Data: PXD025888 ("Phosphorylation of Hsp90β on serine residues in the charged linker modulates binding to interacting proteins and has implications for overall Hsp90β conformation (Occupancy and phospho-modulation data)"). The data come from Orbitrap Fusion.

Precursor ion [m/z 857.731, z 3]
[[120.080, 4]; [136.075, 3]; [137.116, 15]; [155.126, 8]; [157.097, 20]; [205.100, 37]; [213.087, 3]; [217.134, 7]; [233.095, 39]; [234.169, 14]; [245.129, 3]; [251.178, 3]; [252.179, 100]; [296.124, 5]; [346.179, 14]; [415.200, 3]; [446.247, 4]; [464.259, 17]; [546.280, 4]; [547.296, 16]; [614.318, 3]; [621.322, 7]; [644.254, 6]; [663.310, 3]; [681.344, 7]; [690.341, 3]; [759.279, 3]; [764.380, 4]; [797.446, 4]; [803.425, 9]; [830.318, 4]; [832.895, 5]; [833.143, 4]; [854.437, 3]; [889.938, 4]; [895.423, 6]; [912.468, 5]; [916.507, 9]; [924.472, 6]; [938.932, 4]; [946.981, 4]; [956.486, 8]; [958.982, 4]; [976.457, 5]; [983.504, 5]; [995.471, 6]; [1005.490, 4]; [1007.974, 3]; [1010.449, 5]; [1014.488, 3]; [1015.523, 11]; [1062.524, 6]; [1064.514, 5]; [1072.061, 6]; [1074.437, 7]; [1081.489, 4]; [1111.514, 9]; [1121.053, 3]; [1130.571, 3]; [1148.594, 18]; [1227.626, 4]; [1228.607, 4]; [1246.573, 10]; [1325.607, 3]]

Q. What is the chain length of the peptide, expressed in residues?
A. 22 amino acid residues.

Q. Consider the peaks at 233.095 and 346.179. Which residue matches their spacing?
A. The separation is 113.084, consistent with leucine or isoleucine (L/I) at residue mass 113.084.

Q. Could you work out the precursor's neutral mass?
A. With 1.00728 as the proton mass, (m/z − 1.00728) × 3 = 2570.171 Da.

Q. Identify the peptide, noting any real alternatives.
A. TMIIS[Phospho]PER[Label:13C(6)15N(4)]LDPFADGGK[Label:13C(6)15N(2)]T[Phospho]PDPK[Label:13C(6)15N(2)], firm

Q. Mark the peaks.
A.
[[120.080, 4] Imm-F; [136.075, 3] none; [137.116, 15] y1-H2O; [155.126, 8] y1; [157.097, 20] none; [205.100, 37] a2; [213.087, 3] internal DP; [217.134, 7] internal MI-CO; [233.095, 39] b2; [234.169, 14] y2-H2O; [245.129, 3] internal MI; [251.178, 3] none; [252.179, 100] y2; [296.124, 5] none; [346.179, 14] b3; [415.200, 3] none; [446.247, 4] y4-H2O; [464.259, 17] y4; [546.280, 4] none; [547.296, 16] y5-H3PO4; [614.318, 3] y12-H3PO4++; [621.322, 7] internal PER[Label:13C(6)15N(4)]LD; [644.254, 6] none; [663.310, 3] y12++; [681.344, 7] none; [690.341, 3] none; [759.279, 3] none; [764.380, 4] none; [797.446, 4] y8-H3PO4; [803.425, 9] none; [830.318, 4] none; [832.895, 5] none; [833.143, 4] none; [854.437, 3] none; [889.938, 4] none; [895.423, 6] y8; [912.468, 5] y9-H3PO4; [916.507, 9] none; [924.472, 6] y17-H3PO4++; [938.932, 4] none; [946.981, 4] none; [956.486, 8] none; [958.982, 4] none; [976.457, 5] none; [983.504, 5] y10-H3PO4; [995.471, 6] none; [1005.490, 4] none; [1007.974, 3] y18-H3PO4++; [1010.449, 5] y9; [1014.488, 3] none; [1015.523, 11] none; [1062.524, 6] none; [1064.514, 5] y19-H3PO4++; [1072.061, 6] none; [1074.437, 7] none; [1081.489, 4] y10; [1111.514, 9] b20-H3PO4++; [1121.053, 3] y20-H3PO4++; [1130.571, 3] y11-H3PO4; [1148.594, 18] b10-H3PO4; [1227.626, 4] y12-H3PO4; [1228.607, 4] none; [1246.573, 10] b10; [1325.607, 3] y12]